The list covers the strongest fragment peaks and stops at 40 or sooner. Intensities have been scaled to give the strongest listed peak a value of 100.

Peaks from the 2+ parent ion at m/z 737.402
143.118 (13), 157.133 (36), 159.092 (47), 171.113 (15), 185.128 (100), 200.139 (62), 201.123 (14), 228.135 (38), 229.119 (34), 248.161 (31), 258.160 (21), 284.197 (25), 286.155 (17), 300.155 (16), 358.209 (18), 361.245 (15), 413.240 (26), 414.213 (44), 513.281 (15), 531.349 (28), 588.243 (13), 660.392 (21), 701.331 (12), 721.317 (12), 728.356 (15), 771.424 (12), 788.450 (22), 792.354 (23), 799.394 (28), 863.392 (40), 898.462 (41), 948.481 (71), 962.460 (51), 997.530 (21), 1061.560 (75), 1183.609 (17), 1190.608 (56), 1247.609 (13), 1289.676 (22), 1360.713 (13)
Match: IAVELC(cam)QEGLITK
Confidence in the match: almost certain
Other possibilities: nothing close
Modifications: carbamidomethylation on C6 | Molecular formula: C64H112N16O21S | Bond coverage: 10 of 12 | Protein match: Pyruvate, phosphate dikinase (GQ588_03370, A0A857DGC1) | Species: Dehalobacter restrictus | Observed mass: 1472.789 Da | Residues whose order the peaks leave open: G9-L10, T12-K13
Matched peaks:
143.118 13 int. AV-CO
157.133 36 a2
159.092 47 ?
171.113 15 int. AV
185.128 100 b2
200.139 62 ?
201.123 14 int. VE-CO
228.135 38 ?
229.119 34 int. VE
248.161 31 y2
258.160 21 ?
284.197 25 b3
286.155 17 ?
300.155 16 int. AVE
358.209 18 ?
361.245 15 y3
413.240 26 b4
414.213 44 ?
513.281 15 ?
531.349 28 y5
588.243 13 ?
660.392 21 y6
701.331 12 ?
721.317 12 ?
728.356 15 ?
771.424 12 y7-NH3
788.450 22 y7
792.354 23 ?
799.394 28 ?
863.392 40 ?
898.462 41 ?
948.481 71 y8
962.460 51 ?
997.530 21 ?
1061.560 75 y9
1183.609 17 ?
1190.608 56 y10
1247.609 13 ?
1289.676 22 y11
1360.713 13 y12

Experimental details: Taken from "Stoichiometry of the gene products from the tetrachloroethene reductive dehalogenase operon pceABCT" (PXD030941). Taxonomy: Dehalobacter restrictus. Enzyme used for proteolysis: trypsin. The instrument was Orbitrap Exploris 480, and the fragmentation method was HCD.